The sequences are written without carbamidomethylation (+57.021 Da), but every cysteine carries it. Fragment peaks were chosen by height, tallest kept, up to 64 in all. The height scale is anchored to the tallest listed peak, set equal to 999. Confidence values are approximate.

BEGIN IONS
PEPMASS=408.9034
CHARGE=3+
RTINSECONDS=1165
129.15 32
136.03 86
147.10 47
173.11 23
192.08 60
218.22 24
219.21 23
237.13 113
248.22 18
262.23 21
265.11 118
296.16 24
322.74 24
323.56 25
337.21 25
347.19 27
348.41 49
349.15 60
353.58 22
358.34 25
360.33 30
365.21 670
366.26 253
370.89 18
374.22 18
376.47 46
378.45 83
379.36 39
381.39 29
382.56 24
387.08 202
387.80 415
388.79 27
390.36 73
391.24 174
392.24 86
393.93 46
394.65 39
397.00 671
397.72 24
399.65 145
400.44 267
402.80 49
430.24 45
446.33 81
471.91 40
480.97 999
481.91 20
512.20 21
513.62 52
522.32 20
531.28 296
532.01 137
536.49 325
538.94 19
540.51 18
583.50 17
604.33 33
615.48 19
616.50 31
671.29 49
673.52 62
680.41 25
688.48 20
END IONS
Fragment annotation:
m/z 136.03: immonium Y
m/z 147.10: y1
m/z 237.13: a2
m/z 265.11: b2
m/z 347.19: y3
m/z 387.08: y7++
m/z 446.33: y4
m/z 480.97: y9++
m/z 616.50: y6
m/z 680.41: b6
Peptide candidates: {"YTTSRAVVVTK": "secure"}
Elemental formula: C54H93N15O17
Theoretical neutral mass: 1223.6874 Da
Source protein: L-cystine-binding protein TcyA (tcyA, P42199)
Location: 128-138
Organism: Bacillus subtilis
Measured neutral mass: 1223.688 Da
Stretches of unproven order: Y1-T2, T3-S4, V9-T10

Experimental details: The sample derives from Bacillus subtilis subsp. subtilis str. 168. Experimental condition: strain: 168 trp+; material: cells; extract: Lys-C digest; method: LTQ Orbitrap Elite, CID. Ions fragmented via CID. Fragments were measured at unit resolution, so match them within 0.5 m/z.